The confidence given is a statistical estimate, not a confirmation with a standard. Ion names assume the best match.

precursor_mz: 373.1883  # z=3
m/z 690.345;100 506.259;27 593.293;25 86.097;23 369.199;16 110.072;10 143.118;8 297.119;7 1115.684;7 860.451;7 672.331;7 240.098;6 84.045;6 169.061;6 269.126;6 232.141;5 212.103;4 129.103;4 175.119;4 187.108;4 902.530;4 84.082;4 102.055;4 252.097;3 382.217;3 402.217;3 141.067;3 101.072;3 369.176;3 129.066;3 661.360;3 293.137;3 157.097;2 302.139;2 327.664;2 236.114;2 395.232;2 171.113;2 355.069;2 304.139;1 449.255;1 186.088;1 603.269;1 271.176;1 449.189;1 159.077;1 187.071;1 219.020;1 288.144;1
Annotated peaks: 175.119: y1 +R, 232.141: y2 +G, 369.199: y3 +H, 506.259: y4 +H, 593.293: y5 +S, 690.345: y6 +P, 402.217: y7(2+) +L, 860.451: y8 +G, 187.071: b2 +EG, 288.144: y5-H2O(2+), 672.331: y6-H2O, 169.061: b2-H2O, 240.098: b3-H2O, 297.119: b4-H2O, 102.055: a1, 159.077: a2, 101.072: internal-GA-CO, 129.066: internal-GA, 143.118: internal-GL-CO, 171.113: internal-GL, 186.088: internal-GAG, 84.045: immonium E-H2O, 86.097: immonium L/I, 110.072: immonium H
Sequences that fit:
* EGAGLPSHHGR [99%]
Monoisotopic mass: 1116.5425 Da
Mass error: +0.6 ppm
Share of listed intensity explained: 80%
Taxon: Homo sapiens
Neutral mass: 1116.543 Da

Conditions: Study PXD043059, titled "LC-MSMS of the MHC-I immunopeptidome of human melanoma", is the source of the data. Species: Homo sapiens. Experimental condition: extract: MHC class I immunoprecipitated peptides. Take into account that no protease digestion was applied to these peptides. MS/MS acquired on orbitrap.